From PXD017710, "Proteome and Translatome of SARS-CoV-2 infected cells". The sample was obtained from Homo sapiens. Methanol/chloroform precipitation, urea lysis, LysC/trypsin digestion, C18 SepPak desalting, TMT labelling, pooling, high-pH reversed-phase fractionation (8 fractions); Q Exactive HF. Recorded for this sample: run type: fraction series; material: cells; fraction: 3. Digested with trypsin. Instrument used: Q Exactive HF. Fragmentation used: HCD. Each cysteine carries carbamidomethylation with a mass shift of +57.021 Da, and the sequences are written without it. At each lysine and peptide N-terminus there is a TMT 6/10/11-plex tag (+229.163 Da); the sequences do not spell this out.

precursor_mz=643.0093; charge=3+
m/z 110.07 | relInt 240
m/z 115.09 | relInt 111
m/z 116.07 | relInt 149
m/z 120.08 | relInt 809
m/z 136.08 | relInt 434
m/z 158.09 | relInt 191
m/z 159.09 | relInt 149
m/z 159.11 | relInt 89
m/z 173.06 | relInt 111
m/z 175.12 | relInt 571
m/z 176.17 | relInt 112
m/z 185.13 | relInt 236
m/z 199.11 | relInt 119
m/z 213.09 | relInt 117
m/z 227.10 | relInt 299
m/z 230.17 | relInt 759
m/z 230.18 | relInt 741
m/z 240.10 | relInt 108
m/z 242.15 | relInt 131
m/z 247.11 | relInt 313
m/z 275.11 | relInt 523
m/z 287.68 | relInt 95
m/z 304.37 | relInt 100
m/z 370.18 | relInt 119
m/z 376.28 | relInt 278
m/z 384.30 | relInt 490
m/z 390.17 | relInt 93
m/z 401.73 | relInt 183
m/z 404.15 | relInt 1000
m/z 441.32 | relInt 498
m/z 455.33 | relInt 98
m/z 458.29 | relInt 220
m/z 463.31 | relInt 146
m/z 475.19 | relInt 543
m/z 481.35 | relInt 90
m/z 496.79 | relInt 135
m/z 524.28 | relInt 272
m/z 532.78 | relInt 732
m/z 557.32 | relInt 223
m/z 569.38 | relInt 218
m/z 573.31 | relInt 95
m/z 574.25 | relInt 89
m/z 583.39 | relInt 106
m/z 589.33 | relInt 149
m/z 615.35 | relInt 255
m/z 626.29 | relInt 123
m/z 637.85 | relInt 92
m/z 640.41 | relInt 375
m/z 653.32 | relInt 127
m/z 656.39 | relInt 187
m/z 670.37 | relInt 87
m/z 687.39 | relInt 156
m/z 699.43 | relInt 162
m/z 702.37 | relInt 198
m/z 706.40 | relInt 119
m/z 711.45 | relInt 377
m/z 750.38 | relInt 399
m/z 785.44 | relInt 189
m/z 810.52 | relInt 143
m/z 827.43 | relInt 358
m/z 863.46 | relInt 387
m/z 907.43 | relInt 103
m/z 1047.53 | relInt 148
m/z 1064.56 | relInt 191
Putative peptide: STRVEFDLPEYSVR - very high
Monoisotopic mass: 1926.0050 Da
Error: +0.6 ppm
Organism: Homo sapiens
Measured neutral mass: 1926.006 Da
Residues the ladder does not order: S1-R3, V4-E5, F6-D7, Y11-V13
Labelled peaks: 175.12 y1, 524.28 y4, 653.32 y5, 750.38 y6, 863.46 y7, 287.68 b3^2, 401.73 b5^2, 1064.56 b7, 532.78 b7^2, 589.33 b8^2, 637.85 b9^2, 702.37 b10^2, 158.09 y1-NH3, 557.32 b3-NH3, 656.39 b4-NH3, 785.44 b5-NH3, 1047.53 b7-NH3, 390.17 internal PEY, 120.08 imm. F, 136.08 imm. Y, 230.17 cleaved tag